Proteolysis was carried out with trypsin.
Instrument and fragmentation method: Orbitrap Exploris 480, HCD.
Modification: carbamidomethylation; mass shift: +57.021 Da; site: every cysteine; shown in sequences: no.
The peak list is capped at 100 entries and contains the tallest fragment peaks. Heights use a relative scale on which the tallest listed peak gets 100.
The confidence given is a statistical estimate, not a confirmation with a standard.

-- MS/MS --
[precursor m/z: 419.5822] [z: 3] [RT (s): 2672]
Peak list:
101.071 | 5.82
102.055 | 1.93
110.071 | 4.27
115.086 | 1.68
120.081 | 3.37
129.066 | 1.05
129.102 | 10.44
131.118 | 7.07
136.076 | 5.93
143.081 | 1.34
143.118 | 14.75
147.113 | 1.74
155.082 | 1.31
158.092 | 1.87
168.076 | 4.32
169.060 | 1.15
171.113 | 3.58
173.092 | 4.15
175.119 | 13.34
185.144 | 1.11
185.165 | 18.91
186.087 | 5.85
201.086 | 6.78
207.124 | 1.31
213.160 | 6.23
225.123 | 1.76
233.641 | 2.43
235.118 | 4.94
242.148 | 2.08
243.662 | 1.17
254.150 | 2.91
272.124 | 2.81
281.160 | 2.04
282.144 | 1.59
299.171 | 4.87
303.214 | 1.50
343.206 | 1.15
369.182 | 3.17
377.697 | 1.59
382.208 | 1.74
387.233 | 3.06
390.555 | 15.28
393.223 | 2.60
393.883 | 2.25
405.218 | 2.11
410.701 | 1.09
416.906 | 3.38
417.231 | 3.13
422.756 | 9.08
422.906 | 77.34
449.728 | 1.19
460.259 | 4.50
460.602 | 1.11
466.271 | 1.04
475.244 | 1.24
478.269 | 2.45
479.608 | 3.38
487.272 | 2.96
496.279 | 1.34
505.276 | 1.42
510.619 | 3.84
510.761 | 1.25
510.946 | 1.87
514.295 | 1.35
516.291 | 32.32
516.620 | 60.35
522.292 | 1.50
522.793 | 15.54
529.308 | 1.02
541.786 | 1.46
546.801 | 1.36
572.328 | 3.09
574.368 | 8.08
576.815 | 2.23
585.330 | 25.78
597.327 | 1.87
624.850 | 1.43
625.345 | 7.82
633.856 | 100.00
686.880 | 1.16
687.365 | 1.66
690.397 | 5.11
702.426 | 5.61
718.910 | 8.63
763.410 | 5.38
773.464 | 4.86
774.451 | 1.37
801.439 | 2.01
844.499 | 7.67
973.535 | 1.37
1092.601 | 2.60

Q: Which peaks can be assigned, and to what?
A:
175.119 → y1
303.214 → y2
574.368 → y5
702.426 → y6
773.464 → y7
387.233 → y7++
844.499 → y8
422.756 → y8++
973.535 → y9
487.272 → y9++
522.793 → y10++
572.328 → y11++
213.160 → b2
158.092 → y1-NH3
343.206 → y6-NH3++
478.269 → y9-H2O++
466.271 → b5-H2O
185.165 → a2
101.071 → immonium Q
102.055 → immonium E

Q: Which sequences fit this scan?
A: LVAEAAQSALKR (0.99)

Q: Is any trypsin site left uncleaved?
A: After K11; 1 in total.

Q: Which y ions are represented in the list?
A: y1, y2, y5, y6, y7, y8, y9, y10 and y11.

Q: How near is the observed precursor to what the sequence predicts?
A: With a calculated m/z of 419.5822, the error comes to -0.1 ppm.